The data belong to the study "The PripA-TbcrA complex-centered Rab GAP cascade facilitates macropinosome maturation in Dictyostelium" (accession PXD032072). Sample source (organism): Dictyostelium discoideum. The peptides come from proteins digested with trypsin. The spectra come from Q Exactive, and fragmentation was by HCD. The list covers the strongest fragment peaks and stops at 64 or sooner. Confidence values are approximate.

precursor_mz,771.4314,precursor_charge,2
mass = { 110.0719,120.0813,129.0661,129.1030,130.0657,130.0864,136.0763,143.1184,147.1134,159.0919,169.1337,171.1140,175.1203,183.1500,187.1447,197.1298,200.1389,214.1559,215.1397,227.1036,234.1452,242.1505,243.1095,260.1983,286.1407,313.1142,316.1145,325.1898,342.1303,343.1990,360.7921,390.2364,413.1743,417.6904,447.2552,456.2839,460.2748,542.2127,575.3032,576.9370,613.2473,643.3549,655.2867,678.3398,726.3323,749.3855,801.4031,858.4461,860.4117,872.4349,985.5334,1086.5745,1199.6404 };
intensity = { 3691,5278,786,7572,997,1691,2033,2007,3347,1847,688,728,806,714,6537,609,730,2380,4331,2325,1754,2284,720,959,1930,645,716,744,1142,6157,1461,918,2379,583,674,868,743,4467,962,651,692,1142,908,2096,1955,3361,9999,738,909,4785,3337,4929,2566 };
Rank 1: TLQITLAPEDAEIK
Reliability: firm
Modified residues: none; Elemental formula: C68H116N16O24; Calculated mass: 1540.8348 Da; Precursor error: +8.7 ppm; Share of listed intensity explained: 60%; Backbone bonds with an ion: 10 of 13; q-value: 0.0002; From protein: Elongation factor 2 (efbA, P15112); Taxon: Dictyostelium discoideum; Observed mass: 1540.848 Da; Order taken from the database: T1-L2, P8-E9, A11-E12
Assignments: y7 at 801.4031; y1-H2O at 129.1030; a2 at 187.1447; b3 at 343.1990; y10 at 1086.5745; y8 at 872.4349; int PEDAE at 542.2127; b2 at 215.1397; y1 at 147.1134; y9 at 985.5334; int LQ-CO at 214.1559; int PE at 227.1036; int LQ at 242.1505; y1-NH3 at 130.0864; int PED at 342.1303; y5 at 575.3032; y2 at 260.1983; b4 at 456.2839; b3-H2O at 325.1898; y4 at 460.2748; int EDA at 316.1145; b2-H2O at 197.1298